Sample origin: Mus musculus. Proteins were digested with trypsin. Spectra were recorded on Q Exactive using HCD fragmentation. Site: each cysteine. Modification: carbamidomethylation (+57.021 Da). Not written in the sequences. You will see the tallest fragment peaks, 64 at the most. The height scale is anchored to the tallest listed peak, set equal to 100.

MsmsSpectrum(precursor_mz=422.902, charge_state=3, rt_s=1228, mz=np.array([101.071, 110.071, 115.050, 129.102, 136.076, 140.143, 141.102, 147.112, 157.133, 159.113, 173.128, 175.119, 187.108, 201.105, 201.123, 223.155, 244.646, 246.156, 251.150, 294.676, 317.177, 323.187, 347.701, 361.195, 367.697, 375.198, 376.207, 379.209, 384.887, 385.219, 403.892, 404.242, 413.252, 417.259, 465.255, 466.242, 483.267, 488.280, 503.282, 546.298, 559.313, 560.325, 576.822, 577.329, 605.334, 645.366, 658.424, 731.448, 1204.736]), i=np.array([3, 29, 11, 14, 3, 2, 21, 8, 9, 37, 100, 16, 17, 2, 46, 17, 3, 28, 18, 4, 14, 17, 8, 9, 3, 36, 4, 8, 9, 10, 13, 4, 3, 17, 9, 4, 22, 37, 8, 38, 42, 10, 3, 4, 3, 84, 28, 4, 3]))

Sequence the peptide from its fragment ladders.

Given a precursor m/z of 422.902 and a charge of 3+, the neutral mass equals 1265.684 Da.

The y series goes from the C-terminus, and its starting value is water plus a proton (19.018):
y1 175.119: +156.101 = R
y2 246.156: +71.037 = A
y3 375.198: +129.042 = E
y4 488.280: +113.082 = L/I
y5 559.313: +71.033 = A
Step from the last y ion to MH+: 707.38 = unidentified residues

b ladder from the N-terminus, baseline proton = 1.007:
b2 251.150: +250.143 = a gap, perhaps H + L/I
b3 379.209: +128.059 = Q
b4 466.242: +87.033 = S

From b 466.242, y 559.313 and the neutral mass: 242.14 = a gap, perhaps E + L/I, or K + N

So far the sequence reads [gap 250.143]QS[gap 242.14]ALEAR, with masses in place of the unread parts. L = Leu or Ile.

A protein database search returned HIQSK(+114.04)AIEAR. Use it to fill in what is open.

HI weighs 250.143, for the gap of 250.143.
K(+114.04) weighs 242.138, for the gap of 242.14.
Peptide mass: 1265.684 Da (calculated).

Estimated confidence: very strong
Marked peaks:
m/z 101.07: imm Q
m/z 110.07: imm H
m/z 175.12: y1
m/z 223.16: a2
m/z 244.65: y4^2
m/z 246.16: y2
m/z 251.15: b2
m/z 361.20: b3-H2O
m/z 375.20: y3
m/z 379.21: b3
m/z 466.24: b4
m/z 488.28: y4
m/z 559.31: y5